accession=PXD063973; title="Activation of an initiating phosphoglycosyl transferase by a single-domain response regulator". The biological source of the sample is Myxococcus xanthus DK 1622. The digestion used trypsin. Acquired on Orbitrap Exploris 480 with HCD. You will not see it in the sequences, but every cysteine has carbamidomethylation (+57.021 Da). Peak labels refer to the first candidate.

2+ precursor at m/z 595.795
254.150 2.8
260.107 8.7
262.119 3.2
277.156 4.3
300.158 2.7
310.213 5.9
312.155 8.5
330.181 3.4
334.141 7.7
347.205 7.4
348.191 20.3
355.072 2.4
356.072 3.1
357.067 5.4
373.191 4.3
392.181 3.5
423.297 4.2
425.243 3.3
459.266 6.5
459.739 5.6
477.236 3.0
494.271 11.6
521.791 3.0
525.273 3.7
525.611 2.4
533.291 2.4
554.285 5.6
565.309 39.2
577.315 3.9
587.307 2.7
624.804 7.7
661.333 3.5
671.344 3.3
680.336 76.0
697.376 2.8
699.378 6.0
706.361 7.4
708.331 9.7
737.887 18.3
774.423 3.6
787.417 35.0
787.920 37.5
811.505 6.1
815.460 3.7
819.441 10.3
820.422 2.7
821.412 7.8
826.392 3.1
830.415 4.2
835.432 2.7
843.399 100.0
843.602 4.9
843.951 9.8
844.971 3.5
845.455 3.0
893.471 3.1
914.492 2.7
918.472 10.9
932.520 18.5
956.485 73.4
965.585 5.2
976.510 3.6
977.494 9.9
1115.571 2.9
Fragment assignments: LY internal at 277.156; b3-H2O at 330.181; DAF internal at 334.141; y3 at 347.205; b3 at 348.191; LYD internal at 392.181; y4 at 494.271; y5 at 565.309; y6 at 680.336; y7 at 843.399; y8 at 956.485
Assignment: SFLYDAFTAR (confidence 99%)
Chemical formula: C56H79N13O16 | Share of listed intensity explained: 50% | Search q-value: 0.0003 | From protein: PmbA/tldD protein (MXAN_2518, Q1D9D6) | Position in protein: 314-323 | Protein's organism: Myxococcus xanthus | Precursor neutral mass: 1189.575 Da | Residues the ladder does not order: S1-F2, T8-R10